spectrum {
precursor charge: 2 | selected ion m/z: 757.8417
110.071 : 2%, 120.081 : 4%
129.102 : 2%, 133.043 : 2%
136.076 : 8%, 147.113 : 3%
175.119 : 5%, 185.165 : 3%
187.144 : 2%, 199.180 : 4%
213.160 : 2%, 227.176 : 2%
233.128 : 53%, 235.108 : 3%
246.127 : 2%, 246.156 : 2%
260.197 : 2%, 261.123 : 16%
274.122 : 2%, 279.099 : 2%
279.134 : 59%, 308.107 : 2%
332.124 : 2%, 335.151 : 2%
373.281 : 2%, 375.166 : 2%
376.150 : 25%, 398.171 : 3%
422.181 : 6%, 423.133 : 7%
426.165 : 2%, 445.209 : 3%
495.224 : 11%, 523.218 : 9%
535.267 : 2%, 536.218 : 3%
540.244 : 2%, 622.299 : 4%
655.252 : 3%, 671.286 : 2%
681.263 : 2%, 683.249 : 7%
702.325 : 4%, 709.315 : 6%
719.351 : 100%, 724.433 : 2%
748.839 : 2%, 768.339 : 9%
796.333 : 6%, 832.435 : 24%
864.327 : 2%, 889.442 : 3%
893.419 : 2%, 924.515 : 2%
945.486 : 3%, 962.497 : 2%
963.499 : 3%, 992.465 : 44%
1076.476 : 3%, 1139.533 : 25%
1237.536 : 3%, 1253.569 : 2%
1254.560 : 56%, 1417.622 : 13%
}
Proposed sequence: PYN(deam)FC(cam)LPSLSC(cam)R, probability 0.99
Modifications: deamidation on N3, carbamidomethylation on C5 and carbamidomethylation on C11; Calculated mass: 1513.6694 Da; Mass error: -0.3 ppm; Intensity explained: 80%; Measured neutral mass: 1513.669 Da; Order taken from the database: none
Ion assignments:
imm F 120.081
imm C(cam) 133.043
imm Y 136.076
y1 175.119
a2 233.128
internal-C(cam)L-CO 246.127
b2 261.123
internal-C(cam)L 274.122
internal-YN(deam) 279.099
internal-FC(cam) 308.107
y2 335.151
b3 376.150
y3 422.181
internal-N(deam)FC(cam) 423.133
internal-YN(deam)F 426.165
a4 495.224
b4 523.218
y4 535.267
internal-N(deam)FC(cam)L 536.218
y5 622.299
a5 655.252
b5 683.249
y6-NH3 702.325
y11^2+ 709.315
y6 719.351
precursor-H2O^2+ 748.839
a6 768.339
b6 796.333
y7 832.435
y8 992.465
b9-NH3 1076.476
y9 1139.533
y10-NH3 1237.536
y10 1254.560
y11 1417.622

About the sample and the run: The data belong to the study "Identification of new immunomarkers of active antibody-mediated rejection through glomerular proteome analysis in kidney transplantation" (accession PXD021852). Sample source (organism): Homo sapiens. Recorded for this sample: material: laser-microdissected glomeruli from FFPE kidney allograft biopsy. enzyme=trypsin. The mass spectrometer was Orbitrap Fusion Lumos.